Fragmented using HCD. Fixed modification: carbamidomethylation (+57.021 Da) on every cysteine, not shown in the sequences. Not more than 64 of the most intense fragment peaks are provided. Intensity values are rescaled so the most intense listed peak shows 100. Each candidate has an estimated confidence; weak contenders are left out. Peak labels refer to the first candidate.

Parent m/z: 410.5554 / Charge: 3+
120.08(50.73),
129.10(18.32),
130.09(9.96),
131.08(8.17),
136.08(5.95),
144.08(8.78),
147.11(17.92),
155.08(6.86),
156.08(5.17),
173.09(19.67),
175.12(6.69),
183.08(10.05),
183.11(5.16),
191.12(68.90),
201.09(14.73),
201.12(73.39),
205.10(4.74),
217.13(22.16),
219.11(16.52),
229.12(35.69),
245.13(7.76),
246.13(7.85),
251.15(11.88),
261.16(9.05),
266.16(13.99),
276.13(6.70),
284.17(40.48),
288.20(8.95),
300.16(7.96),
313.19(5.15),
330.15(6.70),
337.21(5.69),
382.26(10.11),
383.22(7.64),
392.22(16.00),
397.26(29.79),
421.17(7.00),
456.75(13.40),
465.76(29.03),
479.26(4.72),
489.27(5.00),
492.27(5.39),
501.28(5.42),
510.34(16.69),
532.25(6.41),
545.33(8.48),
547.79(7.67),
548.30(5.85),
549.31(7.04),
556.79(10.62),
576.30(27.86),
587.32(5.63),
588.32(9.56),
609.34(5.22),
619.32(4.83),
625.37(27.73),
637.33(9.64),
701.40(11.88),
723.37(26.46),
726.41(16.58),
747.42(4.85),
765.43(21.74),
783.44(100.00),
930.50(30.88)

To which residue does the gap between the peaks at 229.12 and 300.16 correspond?
For a gap of 71.04, the match is alanine (A), with residue mass 71.04.

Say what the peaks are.
147.11 y1; 284.17 y2; 397.26 y3; 510.34 y4; 625.37 y5; 313.19 y5++; 726.41 y6; 783.44 y7; 392.22 y7++; 930.50 y8; 465.76 y8++; 501.28 y9++; 229.12 b2; 300.16 b3; 129.10 y1-H2O; 130.09 y1-NH3; 266.16 y2-H2O; 765.43 y7-H2O; 383.22 y7-H2O++; 456.75 y8-H2O++; 492.27 y9-H2O++; 556.79 y10-H2O++; 201.12 a2; 173.09 int(EA-CO); 183.08 int(EA-H2O); 191.12 int(AF-CO); 201.09 int(EA); 205.10 int(FG); 219.11 int(AF); 251.15 int(LH); 276.13 int(AFG); 421.17 int(FGTD); 479.26 int(DILH); 120.08 F immonium

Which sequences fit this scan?
- VEAFGTDILHK (0.99)

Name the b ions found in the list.
b2 and b3.

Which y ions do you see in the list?
y1, y2, y3, y4, y5, y6, y7, y8 and y9.

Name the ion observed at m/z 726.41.
The ion observed at m/z 726.41 is y6. It represents the last 6 residues (TDILHK), charge 1+.

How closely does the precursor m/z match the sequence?
The computed m/z is 410.5557; the error is therefore -0.7 ppm.